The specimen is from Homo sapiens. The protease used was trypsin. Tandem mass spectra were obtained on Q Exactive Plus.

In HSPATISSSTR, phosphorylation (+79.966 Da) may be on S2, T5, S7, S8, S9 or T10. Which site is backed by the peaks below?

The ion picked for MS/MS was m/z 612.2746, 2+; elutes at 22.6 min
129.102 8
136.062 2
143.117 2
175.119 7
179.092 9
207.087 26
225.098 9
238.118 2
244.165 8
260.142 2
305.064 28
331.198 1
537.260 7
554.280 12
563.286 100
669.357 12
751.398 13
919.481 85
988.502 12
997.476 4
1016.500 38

b2 at 305.064, y7 at 751.398 and y9 at 919.481 can be explained by S2 but not by T5. The modification must be on S2, not on S7, to fit b2 at 305.064, y7 at 751.398 and y9 at 919.481. The observation of b2 at 305.064, y7 at 751.398 and y9 at 919.481 is consistent with S2 and inconsistent with S8. S2 is the modified position, so the peptide reads HS[Phospho]PATISSSTR.

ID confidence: 0.99
Identified fragments: y1 = 175.119; b2-98 = 207.087; b2 = 305.064; y5 = 537.260; precursor-98^2 = 563.286; y7 = 751.398; y9 = 919.481; y10-98 = 988.502